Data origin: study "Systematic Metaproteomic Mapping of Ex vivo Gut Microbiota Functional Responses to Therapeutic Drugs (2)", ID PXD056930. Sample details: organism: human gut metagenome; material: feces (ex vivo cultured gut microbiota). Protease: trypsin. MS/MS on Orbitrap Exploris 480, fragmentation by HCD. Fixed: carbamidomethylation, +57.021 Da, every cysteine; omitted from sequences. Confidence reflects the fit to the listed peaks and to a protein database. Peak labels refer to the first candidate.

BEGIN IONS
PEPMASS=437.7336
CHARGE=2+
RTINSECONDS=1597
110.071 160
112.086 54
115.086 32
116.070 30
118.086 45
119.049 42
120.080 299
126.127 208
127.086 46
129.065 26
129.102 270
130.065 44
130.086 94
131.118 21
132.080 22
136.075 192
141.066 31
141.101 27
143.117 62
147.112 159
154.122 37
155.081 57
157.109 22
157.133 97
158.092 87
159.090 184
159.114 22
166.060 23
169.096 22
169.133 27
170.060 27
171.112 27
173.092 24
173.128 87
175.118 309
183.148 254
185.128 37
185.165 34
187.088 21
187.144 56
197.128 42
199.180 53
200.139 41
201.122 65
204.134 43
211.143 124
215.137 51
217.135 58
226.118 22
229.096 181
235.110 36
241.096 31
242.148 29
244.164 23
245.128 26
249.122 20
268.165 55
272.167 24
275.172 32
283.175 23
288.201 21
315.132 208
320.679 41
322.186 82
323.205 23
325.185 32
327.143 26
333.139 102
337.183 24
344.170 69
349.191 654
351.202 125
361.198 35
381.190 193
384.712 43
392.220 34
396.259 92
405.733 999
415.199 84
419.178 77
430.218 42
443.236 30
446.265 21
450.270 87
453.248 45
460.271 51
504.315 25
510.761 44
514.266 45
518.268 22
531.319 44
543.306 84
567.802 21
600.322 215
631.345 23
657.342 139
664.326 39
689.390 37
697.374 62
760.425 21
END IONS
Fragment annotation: [(175.118, "y1 +R"), (664.326, "y5"), (381.190, "y6 2+ +P"), (211.143, "b2 +LP"), (268.165, "b3 +G"), (415.199, "b4 +M[Oxidation]"), (157.109, "y1-H2O"), (158.092, "y1-NH3"), (443.236, "y3-NH3"), (600.322, "y5-CH4SO"), (697.374, "y6-CH4SO"), (349.191, "y6-CH4SO 2+"), (351.202, "b4-CH4SO"), (183.148, "a2"), (405.733, "prec-CH4SO 2+"), (112.086, "immonium R-NH3")]
Potential peptides:
1. LPGM[Oxidation]RER (90%)
Mods: oxidation on M4
Theoretical neutral mass: 873.4491 Da
Error: +4.1 ppm
Explained intensity: 40%
Bonds covered: 5 of 6
Observed mass: 873.453 Da
Order taken from the database: R5-E6